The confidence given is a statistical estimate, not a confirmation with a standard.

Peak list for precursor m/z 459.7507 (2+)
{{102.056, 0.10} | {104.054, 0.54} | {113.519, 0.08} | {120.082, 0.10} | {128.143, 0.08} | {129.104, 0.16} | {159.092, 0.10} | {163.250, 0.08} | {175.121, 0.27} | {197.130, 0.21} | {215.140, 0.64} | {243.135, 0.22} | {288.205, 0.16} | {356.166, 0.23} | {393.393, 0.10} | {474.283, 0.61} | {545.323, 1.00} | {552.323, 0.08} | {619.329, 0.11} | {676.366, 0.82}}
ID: ELMAWLR
How sure: high, 99%
Runners-up: none close
Elemental formula: C42H67N11O10S | Calculated mass: 917.4793 Da | Mass error: +8.2 ppm | Source protein: Precorrin-6A reductase (DEACI_1646, A0A8S0VWL2) | Protein positions: 249-255 | Organism: Acididesulfobacillus acetoxydans | Precursor neutral mass: 917.487 Da
Interpreted peaks: y4 = 545.323, y5 = 676.366, a2 = 215.140, y3 = 474.283, imm. M = 104.054, y1 = 175.121, b3-H2O = 356.166, b2 = 243.135, y2 = 288.205, a1 = 102.056, imm. W = 159.092

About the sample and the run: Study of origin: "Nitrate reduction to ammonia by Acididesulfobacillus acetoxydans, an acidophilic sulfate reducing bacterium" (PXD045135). The sample was sourced from Acididesulfobacillus acetoxydans. The sample: strain: DSM 29876; material: cells; medium: anoxic basal medium with glycerol and yeast extract; time: mid-exponential phase; treatment: nitrate as electron acceptor (20 mM nitrate). Proteolysis: trypsin. Recorded with HCD fragmentation (instrument: Orbitrap Exploris 480).